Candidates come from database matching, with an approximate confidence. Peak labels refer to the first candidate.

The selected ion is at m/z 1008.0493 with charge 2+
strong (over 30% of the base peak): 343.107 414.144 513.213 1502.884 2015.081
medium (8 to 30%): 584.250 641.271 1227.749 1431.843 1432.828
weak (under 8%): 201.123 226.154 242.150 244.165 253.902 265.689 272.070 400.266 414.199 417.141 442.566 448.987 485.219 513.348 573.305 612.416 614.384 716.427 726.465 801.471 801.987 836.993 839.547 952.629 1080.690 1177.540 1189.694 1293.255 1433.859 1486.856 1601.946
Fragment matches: y2-H2O 226.154; internal QI 242.150; y2 244.165; b3 272.070; b4 343.107; y3 400.266; b5 414.144; a6 485.219; b6 513.213; y4 513.348; b7 584.250; y5 612.416; y10++ 614.384; b8 641.271; y12++ 716.427; y6 726.465; y14++ 801.471; y15++ 836.993; y7 839.547; y8 952.629; y9 1080.690; y10 1227.749; y12 1431.843; y13 1502.884; y14 1601.946; precursor 2015.081
Top hit: C[Pyro-carbamidomethyl]GAAAVAGFFQILNVLRPK
Est. probability: 0.70
Other possibilities: something unlisted [0.30]

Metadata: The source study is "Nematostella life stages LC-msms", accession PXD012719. Sampled organism(s): Nematostella vectensis. The protease used was trypsin. Instrument = Q Exactive. Processing: isotope clusters collapsed and converted to charge 1; other peaks left as measured.